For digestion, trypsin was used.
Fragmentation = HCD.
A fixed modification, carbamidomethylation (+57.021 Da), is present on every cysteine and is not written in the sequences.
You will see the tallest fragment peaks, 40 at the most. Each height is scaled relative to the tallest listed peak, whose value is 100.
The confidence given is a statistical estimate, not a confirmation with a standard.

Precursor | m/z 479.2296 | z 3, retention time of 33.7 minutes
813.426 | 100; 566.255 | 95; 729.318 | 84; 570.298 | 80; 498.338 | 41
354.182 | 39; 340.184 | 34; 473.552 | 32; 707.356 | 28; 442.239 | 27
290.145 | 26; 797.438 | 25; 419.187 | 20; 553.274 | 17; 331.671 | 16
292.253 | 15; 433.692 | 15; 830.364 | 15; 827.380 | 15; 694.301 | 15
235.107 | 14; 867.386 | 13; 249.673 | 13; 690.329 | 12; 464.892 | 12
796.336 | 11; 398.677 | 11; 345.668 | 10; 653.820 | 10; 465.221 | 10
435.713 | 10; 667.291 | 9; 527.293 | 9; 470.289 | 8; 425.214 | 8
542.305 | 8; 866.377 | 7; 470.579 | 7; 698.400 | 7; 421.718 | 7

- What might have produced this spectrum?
  (carb)-RIEQHYFEDR
Estimated confidence: 99%

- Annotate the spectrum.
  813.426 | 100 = ?; 566.255 | 95 = y4; 729.318 | 84 = y5; 570.298 | 80 = b4; 498.338 | 41 = ?
354.182 | 39 = b5(2+); 340.184 | 34 = ?; 473.552 | 32 = parent-NH3(3+); 707.356 | 28 = b5; 442.239 | 27 = b3
290.145 | 26 = y2; 797.438 | 25 = ?; 419.187 | 20 = y3; 553.274 | 17 = b4-NH3; 331.671 | 16 = ?
292.253 | 15 = ?; 433.692 | 15 = y6(2+); 830.364 | 15 = ?; 827.380 | 15 = ?; 694.301 | 15 = ?
235.107 | 14 = ?; 867.386 | 13 = ?; 249.673 | 13 = ?; 690.329 | 12 = b5-NH3; 464.892 | 12 = ?
796.336 | 11 = ?; 398.677 | 11 = ?; 345.668 | 10 = b5-NH3(2+); 653.820 | 10 = ?; 465.221 | 10 = ?
435.713 | 10 = b6(2+); 667.291 | 9 = ?; 527.293 | 9 = ?; 470.289 | 8 = ?; 425.214 | 8 = b3-NH3
542.305 | 8 = a4; 866.377 | 7 = y6; 470.579 | 7 = ?; 698.400 | 7 = ?; 421.718 | 7 = ?

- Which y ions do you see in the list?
  y2, y3, y4, y5 and y6.

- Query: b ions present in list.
  b3, b4, b5 and b6.